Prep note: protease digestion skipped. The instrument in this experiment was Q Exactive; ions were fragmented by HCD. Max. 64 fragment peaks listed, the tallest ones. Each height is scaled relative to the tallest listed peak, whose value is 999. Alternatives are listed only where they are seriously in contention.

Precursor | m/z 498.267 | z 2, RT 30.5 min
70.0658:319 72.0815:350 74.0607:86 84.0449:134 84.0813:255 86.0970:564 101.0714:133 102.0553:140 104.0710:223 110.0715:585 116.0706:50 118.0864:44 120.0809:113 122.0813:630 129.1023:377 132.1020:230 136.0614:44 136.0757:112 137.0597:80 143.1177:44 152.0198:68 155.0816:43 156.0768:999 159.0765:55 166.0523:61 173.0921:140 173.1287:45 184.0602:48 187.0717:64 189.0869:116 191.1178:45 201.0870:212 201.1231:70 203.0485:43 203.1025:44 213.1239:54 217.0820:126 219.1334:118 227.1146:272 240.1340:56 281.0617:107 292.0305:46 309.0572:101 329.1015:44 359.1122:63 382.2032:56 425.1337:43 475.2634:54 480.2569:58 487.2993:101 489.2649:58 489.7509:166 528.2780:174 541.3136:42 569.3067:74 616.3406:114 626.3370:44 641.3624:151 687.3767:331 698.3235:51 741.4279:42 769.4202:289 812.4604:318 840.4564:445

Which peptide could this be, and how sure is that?
REIEIQAH - 98%

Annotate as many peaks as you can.
y_1 = 156.0768, imm(H) = 110.0715, imm(L/I) = 86.0970, b_7 = 840.4564, a_7 = 812.4604, b_6 = 769.4202, y_2 = 227.1146, b_4 = 528.2780, parent-NH3++ = 489.7509, b_5 = 641.3624, imm(E) = 102.0553, imm(E-H2O) = 84.0449, imm(Q) = 101.0714, parent-H2O++ = 489.2649, a_6 = 741.4279

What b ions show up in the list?
b4, b5, b6 and b7.

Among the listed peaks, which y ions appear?
y1 and y2.

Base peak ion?
m/z 156.0768 is assigned as y_1, that is, the last residue (H), charge 1+.